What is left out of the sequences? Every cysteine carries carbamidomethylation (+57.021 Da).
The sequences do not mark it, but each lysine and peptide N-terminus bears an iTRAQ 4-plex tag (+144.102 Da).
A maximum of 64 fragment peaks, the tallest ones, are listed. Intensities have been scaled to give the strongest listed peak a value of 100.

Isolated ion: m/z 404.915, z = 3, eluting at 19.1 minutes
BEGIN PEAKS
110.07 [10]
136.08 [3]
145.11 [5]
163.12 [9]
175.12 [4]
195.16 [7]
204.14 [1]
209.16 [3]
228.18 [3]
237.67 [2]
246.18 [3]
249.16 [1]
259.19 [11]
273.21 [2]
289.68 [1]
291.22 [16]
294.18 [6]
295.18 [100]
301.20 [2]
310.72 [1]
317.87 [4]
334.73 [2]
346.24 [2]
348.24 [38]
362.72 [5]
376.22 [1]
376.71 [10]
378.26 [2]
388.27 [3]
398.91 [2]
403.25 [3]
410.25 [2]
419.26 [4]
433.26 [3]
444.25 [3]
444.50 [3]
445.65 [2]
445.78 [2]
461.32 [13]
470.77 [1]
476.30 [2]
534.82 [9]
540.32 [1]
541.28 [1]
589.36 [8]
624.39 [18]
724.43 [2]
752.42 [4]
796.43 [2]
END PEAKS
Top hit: KGDYLGK (confidence 0.99)
PTMs: only the fixed ones | Theoretical neutral mass: 1211.7239 Da | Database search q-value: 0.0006
Fragment ions:
Y immonium	136.08
b1²⁺	209.16
b2²⁺	237.67
y1-H2O	273.21
y1	291.22
b3²⁺	295.18
y2	348.24
b4²⁺	376.71
prec-H2O³⁺	398.91
b5²⁺	433.26
y3	461.32
b3	589.36
y4	624.39
a4	724.43
b4	752.42
y6	796.43

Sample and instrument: Source organism: Homo sapiens. iTRAQ 4-plex labelled peptides from HCT116 clones, SCX fractionation, reversed-phase LC-MS/MS on LTQ Orbitrap Velos with HCD (and CID) fragmentation. Enzyme: trypsin. MS used: LTQ Orbitrap Velos.